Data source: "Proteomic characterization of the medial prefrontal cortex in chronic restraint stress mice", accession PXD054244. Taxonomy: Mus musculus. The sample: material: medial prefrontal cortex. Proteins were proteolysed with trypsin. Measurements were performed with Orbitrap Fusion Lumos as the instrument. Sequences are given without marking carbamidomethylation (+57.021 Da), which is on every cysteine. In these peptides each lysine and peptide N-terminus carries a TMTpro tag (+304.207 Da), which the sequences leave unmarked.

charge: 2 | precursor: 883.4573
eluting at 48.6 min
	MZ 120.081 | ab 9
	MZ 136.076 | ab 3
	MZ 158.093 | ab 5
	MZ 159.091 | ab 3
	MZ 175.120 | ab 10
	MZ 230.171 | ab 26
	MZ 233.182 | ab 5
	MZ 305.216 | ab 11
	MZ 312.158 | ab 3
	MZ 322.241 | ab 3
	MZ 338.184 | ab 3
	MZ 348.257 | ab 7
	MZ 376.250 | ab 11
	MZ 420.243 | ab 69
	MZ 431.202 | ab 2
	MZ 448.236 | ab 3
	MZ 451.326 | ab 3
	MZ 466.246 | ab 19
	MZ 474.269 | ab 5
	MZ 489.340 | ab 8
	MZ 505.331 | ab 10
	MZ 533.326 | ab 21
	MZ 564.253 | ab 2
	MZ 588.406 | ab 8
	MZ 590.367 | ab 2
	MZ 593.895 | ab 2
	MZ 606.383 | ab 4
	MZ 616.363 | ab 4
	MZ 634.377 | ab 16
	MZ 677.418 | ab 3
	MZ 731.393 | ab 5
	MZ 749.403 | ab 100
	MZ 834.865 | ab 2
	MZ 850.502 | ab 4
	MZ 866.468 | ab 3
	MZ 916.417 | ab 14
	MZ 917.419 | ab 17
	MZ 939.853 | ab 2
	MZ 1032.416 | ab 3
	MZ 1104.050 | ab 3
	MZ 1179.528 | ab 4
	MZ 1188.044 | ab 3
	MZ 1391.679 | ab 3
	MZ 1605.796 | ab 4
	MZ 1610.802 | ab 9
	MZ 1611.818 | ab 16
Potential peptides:
  ALVFDSTFDQYR, confident, 99%
Modified residues: only the fixed ones
Elemental formula: C75[13C]7H121N17[15N]2O24
Calculated monoisotopic mass: 1764.9007 Da
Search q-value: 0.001
Species: Mus musculus
Measured neutral mass: 1764.900 Da
Labelled peaks:
- 466.246: y3
- 916.417: y7
- 305.216: whole tag
- 376.250: b1
- 175.120: y1
- 120.081: imm. F
- 588.406: b3
- 489.340: b2
- 348.257: a1
- 158.093: y1-NH3
- 850.502: b5
- 136.076: imm. Y
- 338.184: y2